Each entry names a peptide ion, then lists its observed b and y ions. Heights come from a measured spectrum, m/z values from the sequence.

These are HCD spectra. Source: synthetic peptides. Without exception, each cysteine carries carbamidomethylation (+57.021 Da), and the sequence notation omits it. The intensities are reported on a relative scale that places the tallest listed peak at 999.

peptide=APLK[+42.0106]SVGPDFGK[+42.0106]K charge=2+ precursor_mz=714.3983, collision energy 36
147.11 130 y1
169.10 529 b2
282.18 140 b3
317.22 300 y2
367.20 10 y6 2+
374.24 410 y3
452.29 270 b4
521.31 789 y4
539.32 90 b5
573.81 30 y10 2+
630.35 10 y11 2+
636.34 50 y5
638.39 30 b6
678.88 120 y12 2+
695.41 40 b7
733.39 380 y6
790.41 999 y7
889.48 360 y8
907.49 20 b9
976.51 739 y9
1146.62 340 y10
1259.70 150 y11

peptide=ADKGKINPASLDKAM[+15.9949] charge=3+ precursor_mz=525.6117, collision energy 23
166.05 80 y1
187.07 80 b2
237.09 60 y2
297.15 50 y5 2+
315.17 40 b3
340.67 30 y6 2+
364.21 50 b7 2+
365.19 40 y3
412.73 120 b8 2+
424.71 420 y8 2+
448.25 999 b9 2+
480.21 200 y4
481.73 40 y9 2+
491.77 200 b10 2+
500.28 20 b5
548.31 80 b11 2+
593.30 170 y5
605.82 30 b12 2+
613.37 30 b6
630.83 220 y12 2+
669.87 30 b13 2+
680.33 789 y6
694.88 100 y13 2+
705.39 70 b14 2+
727.41 110 b7
751.37 50 y7
752.40 30 y14 2+
848.42 60 y8

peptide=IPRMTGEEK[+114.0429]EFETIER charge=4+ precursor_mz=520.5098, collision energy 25
175.12 40 y1
209.13 20 y3 2+
259.65 30 y4 2+
300.17 10 b5 2+
304.16 90 y2
393.20 20 b7 2+
397.71 30 y6 2+
417.25 190 y3
457.72 20 b8 2+
478.23 20 b11 3+
518.29 380 y4
554.93 20 b13 3+
578.79 20 b9 2+
583.30 60 y8 2+
599.33 20 b5
623.63 30 y14 3+
643.31 90 b10 2+
647.34 160 y5
647.82 30 y9 2+
655.98 999 y15 3+
716.85 60 b11 2+
740.85 30 y11 2+
781.37 60 b12 2+
785.40 20 b7
794.40 130 y6
831.89 30 b13 2+
914.44 20 b8
923.45 60 y7

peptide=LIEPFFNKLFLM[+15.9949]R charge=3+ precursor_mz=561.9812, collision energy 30
175.12 150 y1
227.18 619 b2
322.15 150 y2
356.22 180 b3
435.24 420 y3
469.27 100 y7 2+
542.80 220 y8 2+
582.31 699 y4
664.86 999 y10 2+
695.39 609 y5
729.38 180 y11 2+
937.53 230 y7
1084.60 250 y8

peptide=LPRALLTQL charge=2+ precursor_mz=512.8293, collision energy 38
132.10 360 y1
211.14 30 b2
219.64 20 b4 2+
260.16 80 y2
276.19 40 b5 2+
332.73 20 b6 2+
361.21 30 y3
367.25 140 b3
383.25 40 b7 2+
438.28 310 b4
456.29 10 y8 2+
551.37 999 b5
664.45 979 b6
765.50 360 b7
814.51 30 y7
893.56 190 b8
911.57 90 y8

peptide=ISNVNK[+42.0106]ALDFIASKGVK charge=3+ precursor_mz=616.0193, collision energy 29
147.11 60 y1
201.12 170 b2
303.20 60 y3
315.17 80 b3
349.70 70 b6 2+
351.73 30 y7 2+
385.21 30 b7 2+
414.23 40 b4
425.26 50 y8 2+
431.30 30 y4
482.78 40 y9 2+
499.27 20 b9 2+
518.33 90 y5
528.28 20 b5
539.32 40 y10 2+
574.84 70 y11 2+
589.37 270 y6
659.89 90 y12 2+
698.38 50 b6
702.45 140 y7
716.91 519 y13 2+
766.45 240 y14 2+
769.42 70 b7
823.47 529 y15 2+
849.52 170 y8
866.98 999 y16 2+
964.55 240 y9
997.53 50 b9
1077.63 170 y10
1144.60 20 b10
1148.67 200 y11
1318.77 30 y12
1432.82 40 y13

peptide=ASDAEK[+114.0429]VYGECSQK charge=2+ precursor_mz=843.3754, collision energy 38
147.11 110 y1
159.08 130 b2
274.10 460 b3
275.17 80 y2
345.14 160 b4
362.20 290 y3
474.18 140 b5
522.23 390 y4
651.28 110 y5
708.30 729 y6
716.32 80 b6
871.36 999 y7
970.43 579 y8
1212.57 150 y9
1341.61 50 y10

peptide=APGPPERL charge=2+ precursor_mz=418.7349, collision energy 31
169.10 130 b2
226.12 30 b3
288.20 50 y2
306.18 559 y5 2+
334.69 40 y6 2+
383.22 450 y7 2+
514.30 460 y4
611.35 310 y5
668.37 999 y6
765.43 100 y7

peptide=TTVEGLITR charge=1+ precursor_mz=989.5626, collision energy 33
175.12 480 y1
203.10 50 b2
276.17 120 y2
302.17 40 b3
431.21 60 b4
488.24 130 b5
559.36 999 y5
601.32 220 b6
688.40 60 y6
714.40 40 b7
787.47 50 y7

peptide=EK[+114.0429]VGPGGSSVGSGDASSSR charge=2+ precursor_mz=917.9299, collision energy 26
175.12 20 y1
262.15 30 y2
349.18 50 y3
372.19 290 b2
436.22 60 y4
471.26 500 b3
507.25 180 y5
528.28 100 b4
654.29 120 y15 2+
679.30 80 y7
682.35 20 b6
682.81 190 y16 2+
732.34 320 y17 2+
739.37 30 b7
766.33 80 y8
823.35 440 y9
826.41 50 b8
853.41 70 y18 2+
913.44 40 b9
922.42 120 y10
1009.45 170 y11
1012.51 140 b10
1069.53 40 b11
1096.49 110 y12
1153.51 140 y13
1156.56 30 b12
1210.53 70 y14
1307.58 460 y15
1328.61 60 b14
1364.60 999 y16
1399.64 30 b15
1463.67 490 y17

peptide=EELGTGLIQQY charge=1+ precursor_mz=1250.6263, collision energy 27
182.08 83 y1
259.09 24 b2
310.14 285 y2
372.18 48 b3
429.20 48 b4
438.20 452 y3
530.25 95 b5
587.27 178 b6
700.35 999 b7
721.39 178 y6
813.44 951 b8
822.44 143 y7
879.46 452 y8
941.49 500 b9
992.54 369 y9
1069.55 583 b10